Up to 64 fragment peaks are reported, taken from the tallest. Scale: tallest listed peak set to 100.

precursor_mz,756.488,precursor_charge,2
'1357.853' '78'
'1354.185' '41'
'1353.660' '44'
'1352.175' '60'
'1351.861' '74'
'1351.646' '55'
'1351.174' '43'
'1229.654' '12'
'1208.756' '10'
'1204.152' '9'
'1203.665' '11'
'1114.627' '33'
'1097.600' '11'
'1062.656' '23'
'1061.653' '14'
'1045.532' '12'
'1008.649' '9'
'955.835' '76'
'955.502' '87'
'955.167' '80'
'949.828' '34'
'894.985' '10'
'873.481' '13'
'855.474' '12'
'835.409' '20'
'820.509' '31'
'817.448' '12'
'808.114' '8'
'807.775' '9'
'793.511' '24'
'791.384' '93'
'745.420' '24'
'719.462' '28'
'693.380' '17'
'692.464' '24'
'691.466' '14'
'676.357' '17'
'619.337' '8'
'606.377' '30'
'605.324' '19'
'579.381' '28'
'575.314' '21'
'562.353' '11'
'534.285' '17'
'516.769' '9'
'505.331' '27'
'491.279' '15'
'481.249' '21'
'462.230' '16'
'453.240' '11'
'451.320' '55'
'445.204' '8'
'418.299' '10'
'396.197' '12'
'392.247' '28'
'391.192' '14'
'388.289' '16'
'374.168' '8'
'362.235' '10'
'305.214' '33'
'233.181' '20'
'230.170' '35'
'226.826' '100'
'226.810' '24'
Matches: {"(+304.21)-SLTLTLQK(+304.21)": 0.99}
Modified residues: a TMTpro tag on the N-terminus and a TMTpro tag on K8
Molecular formula: C56[13C]14H124N12[15N]4O19
Calculated mass: 1510.9580 Da
Cleavages seen: 7 of 7
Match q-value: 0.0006
Neutral mass: 1510.961 Da
Peaks accounted for:
whole tag	305.214
b1	392.247
y1	451.320
b2	505.331
y2-NH3	562.353
y2	579.381
b3	606.377
a4	691.466
y3	692.464
b4	719.462
y4	793.511
b5	820.509
b7	1061.653

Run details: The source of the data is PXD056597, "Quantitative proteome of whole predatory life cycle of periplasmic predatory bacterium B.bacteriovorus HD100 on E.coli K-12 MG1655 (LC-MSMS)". The sample was prepared from Bdellovibrio bacteriovorus HD100. Protein digestion was performed with trypsin. These spectra were measured on Orbitrap Fusion Lumos.